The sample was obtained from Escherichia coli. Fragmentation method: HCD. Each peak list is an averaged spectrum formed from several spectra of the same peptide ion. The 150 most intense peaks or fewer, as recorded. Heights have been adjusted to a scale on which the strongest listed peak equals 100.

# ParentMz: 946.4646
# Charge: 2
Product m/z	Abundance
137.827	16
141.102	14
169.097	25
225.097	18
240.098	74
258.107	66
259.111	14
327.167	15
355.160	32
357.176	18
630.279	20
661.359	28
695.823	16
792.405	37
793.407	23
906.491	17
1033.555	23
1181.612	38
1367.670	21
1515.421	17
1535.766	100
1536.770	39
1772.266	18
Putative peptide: EQVPAGEF(+0.98)QIMSAGTGIR
Posterior probability: 90%
Monoisotopic mass: 1890.9146 Da
Protein: Quercetin 2,3-dioxygenase (yhhW, P46852)
Residues: 83-100
Stretches of unproven order: E1-Q2, P4-A5, G6-E7, Q9-I10, S12-R18
Ion assignments:
141.102 int. PA-CO
169.097 int. PA
240.098 b2-H2O
258.107 b2
259.111 b2 13C
355.160 int. PAGE
357.176 b3
661.359 y7
792.405 y8
793.407 y8 13C
1033.555 y10
1181.612 y11
1367.670 y13
1535.766 y15
1536.770 y15 13C